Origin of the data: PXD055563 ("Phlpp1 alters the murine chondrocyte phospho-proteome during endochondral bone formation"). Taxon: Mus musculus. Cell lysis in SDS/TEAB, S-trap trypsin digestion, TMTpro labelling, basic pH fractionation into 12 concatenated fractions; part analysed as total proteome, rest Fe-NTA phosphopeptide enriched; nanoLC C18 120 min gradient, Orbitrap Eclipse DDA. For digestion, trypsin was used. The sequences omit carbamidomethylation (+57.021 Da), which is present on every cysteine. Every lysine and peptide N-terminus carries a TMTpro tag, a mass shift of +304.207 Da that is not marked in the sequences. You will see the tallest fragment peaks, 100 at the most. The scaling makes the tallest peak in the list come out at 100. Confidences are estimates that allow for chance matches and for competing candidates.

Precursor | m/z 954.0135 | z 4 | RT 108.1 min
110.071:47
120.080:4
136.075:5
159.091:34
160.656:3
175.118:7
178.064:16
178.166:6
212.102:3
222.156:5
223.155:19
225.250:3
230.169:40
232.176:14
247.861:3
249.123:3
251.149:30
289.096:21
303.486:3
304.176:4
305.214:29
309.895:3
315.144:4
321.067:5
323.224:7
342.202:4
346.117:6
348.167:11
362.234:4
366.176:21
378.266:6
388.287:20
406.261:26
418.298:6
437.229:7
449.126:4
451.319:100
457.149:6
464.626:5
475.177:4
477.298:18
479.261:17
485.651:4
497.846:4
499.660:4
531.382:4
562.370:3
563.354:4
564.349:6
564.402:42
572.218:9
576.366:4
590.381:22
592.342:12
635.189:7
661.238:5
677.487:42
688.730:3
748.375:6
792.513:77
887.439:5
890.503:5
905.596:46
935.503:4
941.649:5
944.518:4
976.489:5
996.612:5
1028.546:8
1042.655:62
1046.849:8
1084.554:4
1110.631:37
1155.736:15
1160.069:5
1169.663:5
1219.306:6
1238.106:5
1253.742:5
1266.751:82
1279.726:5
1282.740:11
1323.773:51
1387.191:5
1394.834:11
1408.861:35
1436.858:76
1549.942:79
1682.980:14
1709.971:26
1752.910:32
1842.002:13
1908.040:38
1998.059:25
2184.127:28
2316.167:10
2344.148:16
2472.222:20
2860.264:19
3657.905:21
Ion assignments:
451.319	y1
564.402	y2
677.487	y3
792.513	y4
905.596	y5
1042.655	y6
1155.736	y7
406.261	b1
477.298	b2
590.381	b3
576.366	b5(2+)
1266.751	b6
1323.773	b7
1436.858	b8
1549.942	b9
1709.971	b10
935.503	b11(2+)
1998.059	b12
2184.127	b14
2344.148	b15
2472.222	b16
378.266	a1
1408.861	a8
2316.167	a15
223.155	int. LH-CO
251.149	int. LH
289.096	int. CQ
315.144	int. QW
321.067	int. CC
342.202	int. LDL
346.117	int. CQG
366.176	int. HLD
437.229	int. WLH
449.126	int. CCQ
475.177	int. CQW
479.261	int. LHLD
110.071	immonium H
159.091	immonium W
305.214	intact tag
Peptide candidates:
1. TALKEDGILCCQGECQWLHLDLIK (prob. 99%)
Modifications: only the fixed ones | Chemical formula: C149[13C]21H277N37[15N]6O48S3 | Explained intensity: 69% | Bonds covered: 21 of 23 | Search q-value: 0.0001 | Protein match: Spermidine synthase (Srm, Q64674) | Residues: 195-218 | Taxon: Mus musculus | Order taken from the database: K4-E5, G13-E14